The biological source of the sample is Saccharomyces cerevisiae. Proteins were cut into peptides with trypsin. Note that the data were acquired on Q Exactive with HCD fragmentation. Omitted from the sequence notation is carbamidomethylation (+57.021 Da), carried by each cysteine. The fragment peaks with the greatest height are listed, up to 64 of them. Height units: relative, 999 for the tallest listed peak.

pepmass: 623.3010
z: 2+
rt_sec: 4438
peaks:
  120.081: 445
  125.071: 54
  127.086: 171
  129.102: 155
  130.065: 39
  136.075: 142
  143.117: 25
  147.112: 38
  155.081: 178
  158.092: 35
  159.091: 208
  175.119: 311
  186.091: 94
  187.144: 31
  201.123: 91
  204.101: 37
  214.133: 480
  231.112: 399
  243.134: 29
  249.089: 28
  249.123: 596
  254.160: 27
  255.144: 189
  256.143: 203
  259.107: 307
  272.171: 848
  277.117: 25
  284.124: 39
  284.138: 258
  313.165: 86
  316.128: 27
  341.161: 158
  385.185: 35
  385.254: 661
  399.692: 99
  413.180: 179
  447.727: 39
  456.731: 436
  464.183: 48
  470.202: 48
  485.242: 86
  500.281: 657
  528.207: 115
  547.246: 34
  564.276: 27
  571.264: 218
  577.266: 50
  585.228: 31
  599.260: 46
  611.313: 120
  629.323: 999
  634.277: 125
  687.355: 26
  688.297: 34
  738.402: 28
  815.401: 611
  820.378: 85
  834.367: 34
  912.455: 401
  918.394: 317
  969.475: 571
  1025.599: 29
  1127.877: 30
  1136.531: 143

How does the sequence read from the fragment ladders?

Taking the precursor at m/z 623.3010 with its charge of 2+, we get a neutral mass of 1244.587 Da.

With water plus a proton (19.018) as the starting point, the y ladder from the C-terminus reads:
y1 175.119: +156.101 = R
y2 272.171: +97.052 = P
y3 385.254: +113.083 = L/I
y4 500.281: +115.027 = D
y5 629.323: +129.042 = E
y6 815.401: +186.078 = W
y7 912.455: +97.054 = P
y8 969.475: +57.020 = G
The last y ion falls 276.12 short of MH+, which corresponds to a gap, perhaps E + F

Putting the steps together: [276.12]GPWEDLPR. This is not a full sequence. Read L as L or I.

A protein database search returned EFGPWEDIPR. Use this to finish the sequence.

EF accounts for the 276.12 gap (calc. 276.111).
The whole peptide comes to 1244.583 Da, against 1244.587 measured.

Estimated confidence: 99%
Explained peaks: y_1 +R at 175.119; y_2 +P at 272.171; y_3 +I at 385.254; y_4 +D at 500.281; y_5 +E at 629.323; y_6 +W at 815.401; y_7 +P at 912.455; y_7++ at 456.731; y_8 +G at 969.475; y_8++ at 485.242; b_2 +EF at 277.117; y_1-NH3 at 158.092; y_2-H2O at 254.160; y_2-NH3 at 255.144; y_5-H2O at 611.313; y_6-NH3++ at 399.692; y_7-H2O++ at 447.727; b_2-H2O at 259.107; b_3-H2O at 316.128; b_4-H2O at 413.180; b_5-H2O at 599.260; a_2 at 249.123; int(GP-CO) at 127.086; int(GP) at 155.081; int(PW-CO) at 256.143; int(PW) at 284.138; int(GPW) at 341.161; int(GPWE) at 470.202; int(PWED) at 528.207; imm(F) at 120.081; imm(W) at 159.091